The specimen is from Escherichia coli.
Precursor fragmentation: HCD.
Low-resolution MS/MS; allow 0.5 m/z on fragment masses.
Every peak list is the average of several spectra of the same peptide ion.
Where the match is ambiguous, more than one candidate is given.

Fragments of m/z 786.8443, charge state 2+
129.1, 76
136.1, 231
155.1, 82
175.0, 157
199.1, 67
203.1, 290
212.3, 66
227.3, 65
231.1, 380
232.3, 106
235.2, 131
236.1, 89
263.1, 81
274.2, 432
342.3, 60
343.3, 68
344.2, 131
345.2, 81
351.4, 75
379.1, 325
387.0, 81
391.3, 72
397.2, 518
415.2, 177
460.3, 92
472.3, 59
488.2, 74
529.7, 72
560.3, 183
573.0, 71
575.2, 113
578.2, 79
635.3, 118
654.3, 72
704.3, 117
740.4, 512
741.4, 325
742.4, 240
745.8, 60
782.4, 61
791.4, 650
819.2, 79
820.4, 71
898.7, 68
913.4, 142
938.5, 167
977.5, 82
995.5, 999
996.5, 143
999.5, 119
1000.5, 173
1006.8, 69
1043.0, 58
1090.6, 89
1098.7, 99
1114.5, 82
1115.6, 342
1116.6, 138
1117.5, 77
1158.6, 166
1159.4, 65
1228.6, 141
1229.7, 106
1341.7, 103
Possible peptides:
1. Q(pyro)TTTYGFSEDADVR: very strong
Modifications: cyclisation to pyroglutamate on Q1; Chemical formula: C67H97N17O27; Calculated mass: 1571.6740 Da; Bond coverage: 9 of 13; Source protein: UDP-N-acetylmuramate--L-alanine ligase (murC, P17952); Protein's organism: Escherichia coli; Residues the ladder does not order: Q1-T4, A11-D12
Labelled peaks: immonium Y 136.1, y1 175.0, y2 274.2, b4-H2O 397.2, b4 415.2, y4 460.3, b5-H2O 560.3, y5 575.2, b5 578.2, b6 635.3, y6 704.3, b7 782.4, y7 791.4, y8 938.5, y9-H2O 977.5, y9 995.5, y9 M+1 996.5, y10 1158.6, y10 M+1 1159.4